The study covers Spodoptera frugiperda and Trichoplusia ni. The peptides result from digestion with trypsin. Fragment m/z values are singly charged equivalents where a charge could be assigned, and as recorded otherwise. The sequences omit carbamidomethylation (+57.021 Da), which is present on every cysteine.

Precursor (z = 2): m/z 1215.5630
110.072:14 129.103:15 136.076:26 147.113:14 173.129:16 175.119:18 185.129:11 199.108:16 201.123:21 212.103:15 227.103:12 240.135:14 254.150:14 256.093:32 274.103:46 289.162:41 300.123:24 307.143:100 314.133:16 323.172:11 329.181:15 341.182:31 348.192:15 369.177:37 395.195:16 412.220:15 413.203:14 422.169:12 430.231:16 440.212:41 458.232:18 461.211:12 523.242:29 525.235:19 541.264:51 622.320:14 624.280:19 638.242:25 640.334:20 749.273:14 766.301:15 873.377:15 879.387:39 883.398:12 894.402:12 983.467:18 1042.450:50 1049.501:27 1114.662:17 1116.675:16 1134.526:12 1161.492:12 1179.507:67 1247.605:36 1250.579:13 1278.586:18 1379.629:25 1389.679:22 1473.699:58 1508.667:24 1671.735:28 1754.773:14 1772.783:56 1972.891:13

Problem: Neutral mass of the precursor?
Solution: The m/z less the proton mass (1.00728), all multiplied by 2, is 2429.111 Da.

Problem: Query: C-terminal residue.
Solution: Lysine (K).

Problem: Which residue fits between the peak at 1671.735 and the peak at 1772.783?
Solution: A residue mass of 101.048, that of threonine (T), matches the observed gap of 101.048.

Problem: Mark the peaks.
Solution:
147.113 y1 +K
307.143 y2 +C
422.169 y3 +D
638.242 y5 +DT
766.301 y6 +Q
879.387 y7 +L
1042.450 y8 +Y
1179.507 y9 +H
1278.586 y10 +V
1379.629 y11 +T
1508.667 y12 +E
1671.735 y13 +Y
1772.783 y14 +T
1972.891 y16 +TV
274.103 b3 +EGS
129.103 y1-H2O
749.273 y6-NH3
1161.492 y9-H2O
1754.773 y14-H2O
256.093 b3-H2O
369.177 b4-H2O
440.212 b5-H2O
541.264 b6-H2O
640.334 b7-H2O
1134.526 b11-H2O
173.129 int. SL-CO
185.129 int. LA
201.123 int. SL
329.181 int. GSLA
110.072 immonium H
136.076 immonium Y

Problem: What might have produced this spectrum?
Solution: EGSLATVTYETVHYLQDTDCK
Conf.: 99%
Alternatives: none in contention